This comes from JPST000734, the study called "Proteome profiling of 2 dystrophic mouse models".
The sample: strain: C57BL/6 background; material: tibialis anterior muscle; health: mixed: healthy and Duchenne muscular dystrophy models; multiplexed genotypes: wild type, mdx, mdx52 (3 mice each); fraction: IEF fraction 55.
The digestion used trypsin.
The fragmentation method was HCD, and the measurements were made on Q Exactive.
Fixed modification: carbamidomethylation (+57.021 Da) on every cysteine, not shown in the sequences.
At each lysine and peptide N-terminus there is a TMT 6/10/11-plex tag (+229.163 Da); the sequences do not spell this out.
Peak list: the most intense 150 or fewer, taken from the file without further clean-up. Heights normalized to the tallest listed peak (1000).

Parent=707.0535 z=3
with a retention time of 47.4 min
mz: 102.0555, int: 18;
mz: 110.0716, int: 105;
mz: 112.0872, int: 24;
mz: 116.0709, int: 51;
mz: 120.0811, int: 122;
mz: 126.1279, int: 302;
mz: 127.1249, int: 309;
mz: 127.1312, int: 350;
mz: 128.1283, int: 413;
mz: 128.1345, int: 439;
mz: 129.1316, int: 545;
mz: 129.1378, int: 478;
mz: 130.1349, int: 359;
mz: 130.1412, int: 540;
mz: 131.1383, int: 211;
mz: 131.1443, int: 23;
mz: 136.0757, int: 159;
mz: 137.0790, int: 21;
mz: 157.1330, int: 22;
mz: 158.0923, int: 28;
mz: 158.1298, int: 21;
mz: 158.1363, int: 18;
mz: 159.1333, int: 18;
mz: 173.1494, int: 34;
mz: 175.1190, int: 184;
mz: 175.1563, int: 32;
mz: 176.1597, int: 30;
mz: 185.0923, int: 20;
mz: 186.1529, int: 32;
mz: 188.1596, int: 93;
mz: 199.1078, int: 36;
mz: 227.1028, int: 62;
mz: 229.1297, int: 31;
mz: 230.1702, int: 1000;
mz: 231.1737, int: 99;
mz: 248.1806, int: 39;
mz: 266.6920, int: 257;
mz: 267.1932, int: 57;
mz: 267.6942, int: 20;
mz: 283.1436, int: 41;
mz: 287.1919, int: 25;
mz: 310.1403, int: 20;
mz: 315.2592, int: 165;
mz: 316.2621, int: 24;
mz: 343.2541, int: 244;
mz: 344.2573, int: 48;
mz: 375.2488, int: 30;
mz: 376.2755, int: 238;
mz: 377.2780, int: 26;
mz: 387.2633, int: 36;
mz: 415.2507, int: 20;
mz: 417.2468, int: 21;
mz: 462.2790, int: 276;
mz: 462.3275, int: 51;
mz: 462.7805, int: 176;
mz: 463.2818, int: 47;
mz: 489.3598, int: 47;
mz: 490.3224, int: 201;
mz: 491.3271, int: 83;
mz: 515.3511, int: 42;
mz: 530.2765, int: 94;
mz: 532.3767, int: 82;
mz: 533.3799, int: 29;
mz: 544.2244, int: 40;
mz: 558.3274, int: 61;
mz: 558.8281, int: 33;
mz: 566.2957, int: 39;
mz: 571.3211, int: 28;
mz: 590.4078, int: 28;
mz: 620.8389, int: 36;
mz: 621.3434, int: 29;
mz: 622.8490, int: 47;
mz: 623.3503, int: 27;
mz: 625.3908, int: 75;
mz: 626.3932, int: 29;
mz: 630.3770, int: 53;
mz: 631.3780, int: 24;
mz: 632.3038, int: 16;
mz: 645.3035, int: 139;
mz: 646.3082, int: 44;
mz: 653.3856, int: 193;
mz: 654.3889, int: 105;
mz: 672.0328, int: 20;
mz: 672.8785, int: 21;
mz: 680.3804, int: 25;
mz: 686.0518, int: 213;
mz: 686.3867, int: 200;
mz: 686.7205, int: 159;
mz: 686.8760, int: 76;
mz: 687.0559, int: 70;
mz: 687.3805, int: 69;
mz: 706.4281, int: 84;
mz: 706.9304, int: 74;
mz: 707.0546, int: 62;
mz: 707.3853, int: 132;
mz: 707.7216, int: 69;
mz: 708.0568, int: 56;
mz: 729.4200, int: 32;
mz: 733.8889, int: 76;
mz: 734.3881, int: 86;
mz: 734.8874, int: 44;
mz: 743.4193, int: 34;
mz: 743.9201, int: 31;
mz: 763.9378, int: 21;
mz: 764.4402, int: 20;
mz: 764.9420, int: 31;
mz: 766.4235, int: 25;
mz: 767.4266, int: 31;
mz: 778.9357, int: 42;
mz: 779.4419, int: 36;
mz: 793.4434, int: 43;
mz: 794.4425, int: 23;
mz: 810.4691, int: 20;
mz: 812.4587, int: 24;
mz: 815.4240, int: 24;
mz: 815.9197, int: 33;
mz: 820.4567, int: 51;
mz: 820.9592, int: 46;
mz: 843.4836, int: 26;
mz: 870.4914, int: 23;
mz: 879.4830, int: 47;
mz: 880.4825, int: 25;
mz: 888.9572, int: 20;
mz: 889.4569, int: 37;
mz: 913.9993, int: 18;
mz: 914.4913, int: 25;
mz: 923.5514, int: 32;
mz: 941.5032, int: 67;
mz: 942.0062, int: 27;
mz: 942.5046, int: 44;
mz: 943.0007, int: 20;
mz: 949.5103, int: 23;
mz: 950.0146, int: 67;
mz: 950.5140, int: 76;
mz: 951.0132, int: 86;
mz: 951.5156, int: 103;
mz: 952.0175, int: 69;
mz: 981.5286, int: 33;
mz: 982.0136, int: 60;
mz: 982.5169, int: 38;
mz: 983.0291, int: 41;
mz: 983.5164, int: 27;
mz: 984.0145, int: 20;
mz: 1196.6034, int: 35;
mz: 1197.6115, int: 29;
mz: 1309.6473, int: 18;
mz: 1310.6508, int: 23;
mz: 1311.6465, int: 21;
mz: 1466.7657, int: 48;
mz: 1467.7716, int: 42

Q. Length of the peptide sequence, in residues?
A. A total of 13 residues.

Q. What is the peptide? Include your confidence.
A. {"IFYPETTDIYDRK": "very high, 99%"}

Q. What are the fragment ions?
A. imm E 102.06; imm R-NH3 112.09; imm F 120.08; reporter 126.13; reporter 127.12; reporter 127.13; reporter 128.13; reporter 128.13; reporter 129.13; reporter 129.14; reporter 130.13; reporter 130.14; reporter 131.14; reporter 131.14; imm Y 136.08; imm Y M+1 137.08; cleaved tag 230.17; cleaved tag M+1 231.17; y2²⁺ 266.69; y2²⁺ M+1 267.19; y2²⁺ M+2 267.69; a1 315.26; a1 M+1 316.26; b1 343.25; b1 M+1 344.26; y1 376.28; y1 M+1 377.28; y5²⁺ 462.28; a2 462.33; y5²⁺ M+1 462.78; y5²⁺ M+2 463.28; b2 490.32; b2 M+1 491.33; y2-NH3 515.35; y2 532.38; y2 M+1 533.38; internal PETTD 544.22; y8²⁺ 620.84; y8²⁺ M+1 621.34; a3 625.39; a3 M+1 626.39; y3-NH3 630.38; y3-NH3 M+1 631.38; b3 653.39; b3 M+1 654.39; precursor³⁺ 707.05; precursor³⁺ M+1 707.39; precursor³⁺ M+2 707.72; precursor³⁺ M+3 708.06; y10²⁺ 733.89; y10²⁺ M+1 734.39; y10²⁺ M+2 734.89; y4-NH3 793.44; y4-NH3 M+1 794.44; y4 810.47; y11²⁺ 815.42; y11²⁺ M+1 815.92; b5 879.48; b5 M+1 880.48; y12²⁺ 888.96; y12²⁺ M+1 889.46; y5 923.55; b8 1196.60; b8 M+1 1197.61; y10 1466.77; y10 M+1 1467.77